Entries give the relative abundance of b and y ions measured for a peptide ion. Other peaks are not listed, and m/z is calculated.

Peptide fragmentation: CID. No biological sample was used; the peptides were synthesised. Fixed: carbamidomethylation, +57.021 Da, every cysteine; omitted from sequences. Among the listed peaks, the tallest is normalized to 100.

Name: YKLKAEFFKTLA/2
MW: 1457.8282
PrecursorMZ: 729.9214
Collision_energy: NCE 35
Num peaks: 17
405.250 2 b3
432.282 4 y4
527.800 2 y9²⁺
533.345 3 b4
578.332 17 b9²⁺
579.350 3 y5
604.382 5 b5
628.856 24 b10²⁺
648.390 1 y11²⁺
685.398 100 b11²⁺
733.424 1 b6
855.461 4 y7
880.493 6 b7
926.498 9 y8
1027.561 10 b8
1054.593 11 y9
1155.656 10 b9

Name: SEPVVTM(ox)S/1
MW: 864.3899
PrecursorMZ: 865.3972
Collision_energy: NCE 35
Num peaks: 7
354.133 10 y3
413.203 1 b4
453.201 12 y4
512.271 13 b5
613.319 10 b6
649.323 100 y6
760.355 25 b7

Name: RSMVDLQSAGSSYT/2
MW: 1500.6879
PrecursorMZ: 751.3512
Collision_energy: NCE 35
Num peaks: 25
283.129 15 y2
370.161 6 y3
375.181 4 b3
457.193 4 y4
474.249 24 b4
494.748 4 b9²⁺
514.214 22 y5
523.258 20 b10²⁺
566.774 26 b11²⁺
585.251 19 y6
589.276 19 b5
610.290 11 b12²⁺
672.284 56 y7
691.822 72 b13²⁺
702.360 39 b6
800.342 24 y8
830.419 100 b7
913.426 9 y9
917.451 35 b8
988.488 93 b9
1028.453 13 y10
1045.510 26 b10
1127.521 4 y11
1132.542 41 b11
1219.574 44 b12

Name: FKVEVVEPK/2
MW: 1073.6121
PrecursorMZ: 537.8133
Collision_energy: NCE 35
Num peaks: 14
244.166 21 y2
276.171 33 b2
373.208 4 y3
375.239 15 b3
464.761 14 b8²⁺
472.277 8 y4
504.282 4 b4
571.345 10 y5
603.350 6 b5
700.388 34 y6
702.419 11 b6
799.456 100 y7
831.461 30 b7
928.514 1 b8